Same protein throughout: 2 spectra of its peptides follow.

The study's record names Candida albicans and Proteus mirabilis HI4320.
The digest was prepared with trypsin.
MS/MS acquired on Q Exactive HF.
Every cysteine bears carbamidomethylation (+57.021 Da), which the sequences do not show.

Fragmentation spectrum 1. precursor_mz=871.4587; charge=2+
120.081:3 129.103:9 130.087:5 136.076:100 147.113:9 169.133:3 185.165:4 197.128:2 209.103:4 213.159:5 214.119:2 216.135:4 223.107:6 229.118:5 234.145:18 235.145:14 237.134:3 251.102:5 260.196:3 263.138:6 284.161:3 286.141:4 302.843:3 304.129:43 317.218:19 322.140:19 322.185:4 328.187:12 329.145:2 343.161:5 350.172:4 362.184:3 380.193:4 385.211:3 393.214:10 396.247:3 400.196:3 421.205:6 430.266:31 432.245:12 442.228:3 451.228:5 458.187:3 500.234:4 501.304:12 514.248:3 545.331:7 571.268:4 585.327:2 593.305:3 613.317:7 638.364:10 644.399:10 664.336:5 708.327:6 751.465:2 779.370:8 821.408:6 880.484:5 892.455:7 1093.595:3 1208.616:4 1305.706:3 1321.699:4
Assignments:
147.113: y1 +K
234.145: y2 +S
430.266: y4 +PV
501.304: y5 +A
638.364: y6 +H
880.484: y8 +EL
1093.595: y10 +NV
1208.616: y11 +D
1321.699: y12 +L
322.140: b3 +ASY
421.205: b4 +V
129.103: y1-18
130.087: y1-17
216.135: y2-18
304.129: b3-18
393.214: a4
169.133: internal PV-28
185.165: internal VL-28
197.128: internal PV
209.103: internal HA
213.159: internal VL
214.119: internal NV
223.107: internal SY-28
229.118: internal LD
235.145: internal YV-28
251.102: internal SY
263.138: internal YV
284.161: internal PVS
322.185: internal LHA
328.187: internal VLD
329.145: internal DNV
343.161: internal LDN
350.172: internal SYV
362.184: internal ELH-18
380.193: internal ELH
442.228: internal VLDN
451.228: internal ELHA
458.187: internal DNVE
136.076: imm. Y
First choice: ASYVLDNVELHAPVSK
ID confidence: 99%

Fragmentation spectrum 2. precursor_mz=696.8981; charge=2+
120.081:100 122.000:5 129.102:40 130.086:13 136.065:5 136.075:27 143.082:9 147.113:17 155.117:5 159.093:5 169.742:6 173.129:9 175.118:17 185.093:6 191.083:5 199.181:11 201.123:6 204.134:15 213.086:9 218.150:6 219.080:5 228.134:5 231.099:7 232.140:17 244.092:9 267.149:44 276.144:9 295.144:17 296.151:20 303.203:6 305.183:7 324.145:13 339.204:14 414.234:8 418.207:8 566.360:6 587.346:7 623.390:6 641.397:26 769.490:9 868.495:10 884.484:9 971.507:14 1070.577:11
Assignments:
147.113: y1 +K
204.134: y2 +G
303.203: y3 +V
641.397: y6 +PLQ
769.490: y7 +K
295.144: b2 +FF
129.102: y1-18
130.086: y1-17
414.234: y4-17
267.149: a2
173.129: internal TV-28
201.123: internal TV
213.086: internal ET-18
228.134: internal QV
231.099: internal ET
339.204: internal PLQ
120.081: imm. F
First choice: FFETVKPLQVGK
ID confidence: 99%

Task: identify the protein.
serine-type D-Ala-D-Ala carboxypeptidase (dacA, B4EV04, Proteus mirabilis).

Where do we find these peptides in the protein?
FFETVKPLQVGK (291-302), ASYVLDNVELHAPVSK (339-354).

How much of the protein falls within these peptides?
7% coverage, from 28 of 403 residues.